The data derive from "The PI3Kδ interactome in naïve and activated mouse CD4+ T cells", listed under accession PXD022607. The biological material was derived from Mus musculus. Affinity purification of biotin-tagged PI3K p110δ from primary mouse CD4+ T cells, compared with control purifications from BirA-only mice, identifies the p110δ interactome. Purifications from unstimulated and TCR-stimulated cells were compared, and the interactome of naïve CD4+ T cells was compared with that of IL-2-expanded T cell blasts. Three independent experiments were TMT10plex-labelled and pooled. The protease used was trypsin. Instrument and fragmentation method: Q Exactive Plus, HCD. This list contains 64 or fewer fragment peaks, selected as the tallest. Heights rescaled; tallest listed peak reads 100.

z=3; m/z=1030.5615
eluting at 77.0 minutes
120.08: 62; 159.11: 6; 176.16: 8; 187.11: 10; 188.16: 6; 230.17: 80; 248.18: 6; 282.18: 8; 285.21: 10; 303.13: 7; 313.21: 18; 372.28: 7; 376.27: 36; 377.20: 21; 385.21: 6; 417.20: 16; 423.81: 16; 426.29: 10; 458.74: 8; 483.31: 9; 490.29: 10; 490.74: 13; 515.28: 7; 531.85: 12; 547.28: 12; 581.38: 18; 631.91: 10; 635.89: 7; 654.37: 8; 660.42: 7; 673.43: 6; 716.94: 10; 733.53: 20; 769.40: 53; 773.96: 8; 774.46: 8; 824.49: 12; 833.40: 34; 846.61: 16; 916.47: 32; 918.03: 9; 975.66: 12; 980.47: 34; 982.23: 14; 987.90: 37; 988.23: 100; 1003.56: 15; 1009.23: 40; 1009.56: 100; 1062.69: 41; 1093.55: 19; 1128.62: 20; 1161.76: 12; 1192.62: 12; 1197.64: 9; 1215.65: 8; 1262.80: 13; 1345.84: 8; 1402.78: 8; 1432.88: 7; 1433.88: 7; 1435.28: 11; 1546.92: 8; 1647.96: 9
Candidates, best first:
  [TMT6plex]-M[Oxidation]LGGNDFLVSVTNSM[Oxidation]TVSELK[TMT6plex]K[TMT6plex] (prob. 0.99)
Chemical formula: C126[13C]12H232N29[15N]3O42S2
Monoisotopic mass: 3088.6757 Da
Error: -4.2 ppm
Intensity explained: 67%
Bonds covered: 13 of 21
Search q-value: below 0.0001
What each peak is: {"y1": 376.27, "y2": 733.53, "y3": 846.61, "y3 2+": 423.81, "y4": 975.66, "y5": 1062.69, "y5 2+": 531.85, "y6": 1161.76, "y6 2+": 581.38, "y7": 1262.80, "y7 2+": 631.91, "b1": 377.20, "b2": 490.29, "b6": 833.40, "b7": 980.47, "b8": 1093.55, "b9": 1192.62, "y8-CH4SO": 1345.84, "y9-CH4SO": 1432.88, "y10-CH4SO": 1546.92, "y11-CH4SO": 1647.96, "b2-CH4SO": 426.29, "b3-CH4SO": 483.31, "b5-CH4SO": 654.37, "b6-CH4SO": 769.40, "b7-CH4SO": 916.47, "b9-CH4SO": 1128.62, "b10-CH4SO": 1215.65, "precursor-CH4SO 3+": 1009.23, "int(TNS)": 303.13, "immonium F": 120.08, "tag ion": 230.17, "precursor-CH4SO 3+ 13C": 1009.56, "y9-CH4SO 13C": 1433.88}